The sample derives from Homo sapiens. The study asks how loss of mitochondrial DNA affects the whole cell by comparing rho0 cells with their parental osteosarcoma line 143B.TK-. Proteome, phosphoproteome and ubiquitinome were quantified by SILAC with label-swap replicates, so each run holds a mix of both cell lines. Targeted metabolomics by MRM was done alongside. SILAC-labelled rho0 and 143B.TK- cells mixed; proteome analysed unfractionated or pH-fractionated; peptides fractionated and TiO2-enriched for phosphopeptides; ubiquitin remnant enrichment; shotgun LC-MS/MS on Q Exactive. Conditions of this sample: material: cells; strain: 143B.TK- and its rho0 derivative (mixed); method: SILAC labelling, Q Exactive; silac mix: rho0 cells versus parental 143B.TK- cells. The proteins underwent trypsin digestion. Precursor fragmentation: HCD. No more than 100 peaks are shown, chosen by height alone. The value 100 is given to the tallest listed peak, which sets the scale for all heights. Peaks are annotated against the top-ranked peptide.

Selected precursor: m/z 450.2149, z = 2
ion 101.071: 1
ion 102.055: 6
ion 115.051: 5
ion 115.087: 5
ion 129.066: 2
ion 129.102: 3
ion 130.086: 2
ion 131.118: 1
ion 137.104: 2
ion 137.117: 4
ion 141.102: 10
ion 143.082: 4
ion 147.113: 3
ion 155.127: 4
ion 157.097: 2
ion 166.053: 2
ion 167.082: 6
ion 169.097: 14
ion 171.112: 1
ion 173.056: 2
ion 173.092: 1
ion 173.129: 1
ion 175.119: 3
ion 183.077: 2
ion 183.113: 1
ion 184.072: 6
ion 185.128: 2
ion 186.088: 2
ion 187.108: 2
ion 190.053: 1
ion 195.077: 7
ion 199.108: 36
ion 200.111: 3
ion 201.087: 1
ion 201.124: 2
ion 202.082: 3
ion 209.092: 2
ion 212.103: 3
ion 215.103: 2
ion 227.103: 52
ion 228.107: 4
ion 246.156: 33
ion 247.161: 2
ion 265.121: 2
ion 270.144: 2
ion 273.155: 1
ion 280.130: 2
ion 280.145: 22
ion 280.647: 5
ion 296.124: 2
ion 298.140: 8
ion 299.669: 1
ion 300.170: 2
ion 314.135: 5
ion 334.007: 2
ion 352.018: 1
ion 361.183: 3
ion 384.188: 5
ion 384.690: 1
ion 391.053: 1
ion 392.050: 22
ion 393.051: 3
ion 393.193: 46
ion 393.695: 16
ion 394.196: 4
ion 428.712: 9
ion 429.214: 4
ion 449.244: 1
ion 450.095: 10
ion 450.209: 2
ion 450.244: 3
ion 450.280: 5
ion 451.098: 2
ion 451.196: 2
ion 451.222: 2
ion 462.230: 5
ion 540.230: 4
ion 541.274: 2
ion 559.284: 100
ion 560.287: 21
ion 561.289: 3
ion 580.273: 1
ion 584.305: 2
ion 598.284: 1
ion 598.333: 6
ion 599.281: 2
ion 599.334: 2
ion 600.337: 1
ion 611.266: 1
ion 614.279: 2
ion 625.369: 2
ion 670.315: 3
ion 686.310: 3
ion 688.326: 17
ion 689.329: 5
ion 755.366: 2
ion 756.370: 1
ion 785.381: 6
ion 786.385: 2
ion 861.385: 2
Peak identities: 175.119 (y1); 246.156 (y2); 361.183 (y3); 462.230 (y4); 559.284 (y5); 280.145 (y5++); 688.326 (y6); 785.381 (y7); 393.193 (y7++); 115.051 (b1); 212.103 (b2); 541.274 (y5-H2O); 670.315 (y6-H2O); 384.188 (y7-H2O++); 171.112 (internal PT-CO); 199.108 (internal PT); 209.092 (internal PE-H2O); 227.103 (internal PE); 296.124 (internal PTD-H2O); 314.135 (internal PTD); 540.230 (internal PEPTD); 611.266 (internal PEPTDA); 102.055 (immonium E); 200.111 (internal PT 13C); 228.107 (internal PE 13C); 247.161 (y2 13C); 280.647 (y5++ 13C); 384.690 (y7-H2O++ 13C); 393.695 (y7++ 13C); 394.196 (y7++ 13C2); 560.287 (y5 13C); 561.289 (y5 13C2); 689.329 (y6 13C); 786.385 (y7 13C)
Candidate sequences:
* (+43.01)-APEPTDAR - 0.99
Modified residues: carbamylation on the N-terminus
Calculated monoisotopic mass: 898.4145 Da
Cleavages seen: 7 of 7
From protein: 17S U2 SnRNP complex component HTATSF1 (HTATSF1, O43719)
Protein's organism: Homo sapiens
Observed mass: 898.415 Da